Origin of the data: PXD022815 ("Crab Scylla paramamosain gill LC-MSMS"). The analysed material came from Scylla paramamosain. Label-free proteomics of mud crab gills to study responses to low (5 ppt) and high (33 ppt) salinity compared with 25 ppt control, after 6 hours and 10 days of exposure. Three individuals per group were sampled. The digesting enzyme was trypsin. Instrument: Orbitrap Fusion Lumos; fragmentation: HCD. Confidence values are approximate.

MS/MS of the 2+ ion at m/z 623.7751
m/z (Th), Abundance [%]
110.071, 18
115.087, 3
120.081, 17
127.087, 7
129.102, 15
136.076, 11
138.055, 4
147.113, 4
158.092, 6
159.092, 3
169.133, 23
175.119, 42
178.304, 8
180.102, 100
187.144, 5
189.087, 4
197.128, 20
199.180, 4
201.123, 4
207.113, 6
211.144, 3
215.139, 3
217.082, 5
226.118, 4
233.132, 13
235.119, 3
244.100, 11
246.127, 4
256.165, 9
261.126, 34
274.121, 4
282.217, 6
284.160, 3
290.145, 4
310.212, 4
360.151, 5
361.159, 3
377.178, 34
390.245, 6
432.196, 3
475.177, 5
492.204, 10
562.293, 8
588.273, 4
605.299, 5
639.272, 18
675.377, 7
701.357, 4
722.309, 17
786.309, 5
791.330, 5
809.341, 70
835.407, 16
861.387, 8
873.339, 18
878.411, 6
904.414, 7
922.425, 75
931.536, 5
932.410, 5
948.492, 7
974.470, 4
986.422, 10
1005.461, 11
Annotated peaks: {"y1": 175.119, "y2": 290.145, "y3": 377.178, "y4": 492.204, "y5": 639.272, "y6": 786.309, "y7": 873.339, "y8": 986.422, "b2": 261.126, "y1-NH3": 158.092, "y3-NH3": 360.151, "y4-NH3": 475.177, "y6-CH4SO": 722.309, "y7-CH4SO": 809.341, "y8-CH4SO": 922.425, "b2-CH4SO": 197.128, "b3-CH4SO": 310.212, "a2": 233.132, "imm(F)": 120.081}
Candidates: {"LM[+15.9949]ISM[+15.9949]FDSDR": "99%"}
Modifications: oxidation on M2 and oxidation on M5; Error: -1.1 ppm; Bond coverage: 8 of 9; Order not shown by the fragments: L1-M2